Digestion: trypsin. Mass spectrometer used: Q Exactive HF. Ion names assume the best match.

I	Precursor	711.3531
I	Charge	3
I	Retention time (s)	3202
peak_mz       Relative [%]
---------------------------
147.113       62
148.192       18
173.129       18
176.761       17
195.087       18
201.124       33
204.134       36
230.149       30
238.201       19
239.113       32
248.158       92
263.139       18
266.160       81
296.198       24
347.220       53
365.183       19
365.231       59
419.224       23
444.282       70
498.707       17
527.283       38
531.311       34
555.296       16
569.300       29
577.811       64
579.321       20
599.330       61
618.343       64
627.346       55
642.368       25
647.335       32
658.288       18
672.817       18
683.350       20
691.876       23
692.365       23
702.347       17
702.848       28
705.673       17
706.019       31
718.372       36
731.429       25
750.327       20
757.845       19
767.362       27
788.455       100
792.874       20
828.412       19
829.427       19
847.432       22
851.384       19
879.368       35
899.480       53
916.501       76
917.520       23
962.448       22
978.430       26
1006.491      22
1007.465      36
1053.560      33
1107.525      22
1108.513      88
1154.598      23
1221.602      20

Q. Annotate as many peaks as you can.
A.
- 147.113: y_1
- 248.158: y_2
- 444.282: y_4
- 531.311: y_5
- 618.343: y_6
- 731.429: y_7
- 788.455: y_8
- 916.501: y_9
- 1053.560: y_10
- 527.283: y_10++
- 1154.598: y_11
- 577.811: y_11++
- 627.346: y_12++
- 691.876: y_13++
- 767.362: y_14++
- 266.160: b_2
- 365.231: b_3
- 599.330: b_5
- 750.327: b_6
- 879.368: b_7
- 978.430: b_8
- 757.845: b_13++
- 230.149: y_2-H2O
- 899.480: y_9-NH3
- 569.300: y_11-NH3++
- 683.350: y_13-NH3++
- 347.220: b_3-H2O
- 792.874: b_14-NH3++
- 705.673: prec-NH3+++
- 173.129: internal-VT-CO
- 201.124: internal-VT
- 239.113: internal-TH
- 263.139: internal-VY

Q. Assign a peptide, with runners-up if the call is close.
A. HKVYAC(+47.98)EVTHQGLSSPVTK
How sure: 90%

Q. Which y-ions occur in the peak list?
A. y1, y2, y4, y5, y6, y7, y8, y9, y10, y11, y12, y13 and y14.

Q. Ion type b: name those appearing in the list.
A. b2, b3, b5, b6, b7, b8 and b13.

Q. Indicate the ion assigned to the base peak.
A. The annotation at m/z 788.455 is y_8, which stands for the last 8 residues (GLSSPVTK), charge 1+.

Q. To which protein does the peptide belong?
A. Immunoglobulin kappa constant (IGKC, P01834), residues 82 to 100; the same sequence is also encoded elsewhere (other genes: 1).